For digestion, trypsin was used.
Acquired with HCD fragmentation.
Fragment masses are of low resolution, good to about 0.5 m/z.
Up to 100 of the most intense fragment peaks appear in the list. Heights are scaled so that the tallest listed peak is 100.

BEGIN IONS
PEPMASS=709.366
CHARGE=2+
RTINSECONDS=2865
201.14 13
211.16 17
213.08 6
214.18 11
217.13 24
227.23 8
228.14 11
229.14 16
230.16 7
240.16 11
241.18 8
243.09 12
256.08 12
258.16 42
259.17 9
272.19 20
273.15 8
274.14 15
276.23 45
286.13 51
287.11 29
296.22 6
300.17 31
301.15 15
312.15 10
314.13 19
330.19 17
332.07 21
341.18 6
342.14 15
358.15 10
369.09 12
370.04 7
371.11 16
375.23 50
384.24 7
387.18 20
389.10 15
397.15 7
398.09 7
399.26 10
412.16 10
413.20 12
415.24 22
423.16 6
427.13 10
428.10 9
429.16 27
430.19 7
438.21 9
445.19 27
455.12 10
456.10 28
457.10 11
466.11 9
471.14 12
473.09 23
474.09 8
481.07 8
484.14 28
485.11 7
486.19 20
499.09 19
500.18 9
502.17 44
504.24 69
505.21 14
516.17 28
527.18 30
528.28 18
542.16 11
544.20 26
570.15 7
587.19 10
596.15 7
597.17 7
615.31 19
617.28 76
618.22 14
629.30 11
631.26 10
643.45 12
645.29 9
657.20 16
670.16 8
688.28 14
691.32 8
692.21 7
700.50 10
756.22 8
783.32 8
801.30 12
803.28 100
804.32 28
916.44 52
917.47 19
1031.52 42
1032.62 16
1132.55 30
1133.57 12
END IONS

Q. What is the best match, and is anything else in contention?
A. LGDTDLWIEVEK, probability 99%

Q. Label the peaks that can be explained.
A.
| m/z | ion |
|---|---|
| 258.16 | a3 |
| 276.23 | y2 |
| 286.13 | b3 |
| 358.15 | y3-NH3 |
| 369.09 | b4-H2O |
| 375.23 | y3 |
| 387.18 | b4 |
| 484.14 | b5-H2O |
| 486.19 | y4-H2O |
| 502.17 | b5 |
| 504.24 | y4 |
| 505.21 | y4+i |
| 597.17 | b6-H2O |
| 615.31 | b6 |
| 617.28 | y5 |
| 618.22 | y5+i |
| 700.50 | parent-H2O^2 |
| 783.32 | b7-H2O |
| 801.30 | b7 |
| 803.28 | y6 |
| 804.32 | y6+i |
| 916.44 | y7 |
| 917.47 | y7+i |
| 1031.52 | y8 |
| 1032.62 | y8+i |
| 1132.55 | y9 |
| 1133.57 | y9+i |